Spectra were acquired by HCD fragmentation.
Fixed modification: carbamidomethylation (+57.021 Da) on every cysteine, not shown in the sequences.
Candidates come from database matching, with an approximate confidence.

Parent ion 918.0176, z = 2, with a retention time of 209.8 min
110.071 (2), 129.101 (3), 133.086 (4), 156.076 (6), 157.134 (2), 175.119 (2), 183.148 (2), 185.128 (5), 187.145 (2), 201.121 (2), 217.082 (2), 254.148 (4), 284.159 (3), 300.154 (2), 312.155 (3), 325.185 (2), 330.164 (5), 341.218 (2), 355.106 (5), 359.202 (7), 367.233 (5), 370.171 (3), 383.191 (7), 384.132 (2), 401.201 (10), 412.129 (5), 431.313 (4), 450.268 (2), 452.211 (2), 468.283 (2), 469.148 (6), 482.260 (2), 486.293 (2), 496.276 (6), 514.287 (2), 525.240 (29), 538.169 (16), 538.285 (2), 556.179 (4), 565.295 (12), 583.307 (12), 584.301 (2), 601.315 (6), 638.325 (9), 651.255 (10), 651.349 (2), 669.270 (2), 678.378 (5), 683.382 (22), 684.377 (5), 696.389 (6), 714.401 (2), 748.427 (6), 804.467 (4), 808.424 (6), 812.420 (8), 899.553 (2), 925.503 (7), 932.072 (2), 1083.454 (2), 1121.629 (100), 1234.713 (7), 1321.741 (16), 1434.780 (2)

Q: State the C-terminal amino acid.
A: Arginine, symbol R.

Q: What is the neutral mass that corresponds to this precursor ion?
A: In daltons, 1834.021, from (m/z − 1.00728) × 2.

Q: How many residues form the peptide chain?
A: 17 residues.

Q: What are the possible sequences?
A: ALDTLSLPVLEPLNPSR [very strong]

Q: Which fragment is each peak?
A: {"y1 +R": 175.119, "y3 +PS": 359.202, "y6 +PLN": 683.382, "y7 +E": 812.420, "y8 +L": 925.503, "y10 +PV": 1121.629, "y11 +L": 1234.713, "y12 +S": 1321.741, "b2 +AL": 185.128, "b3 +D": 300.154, "b4 +T": 401.201, "b5 +L": 514.287, "b6 +S": 601.315, "b7 +L": 714.401, "b4-H2O": 383.191, "b5-H2O": 496.276, "b6-H2O": 583.307, "b7-H2O": 696.389, "a2": 157.134, "a5": 486.293, "LS internal": 201.121, "DT internal": 217.082, "LDT-H2O internal": 312.155, "PLN internal": 325.185, "LDT internal": 330.164}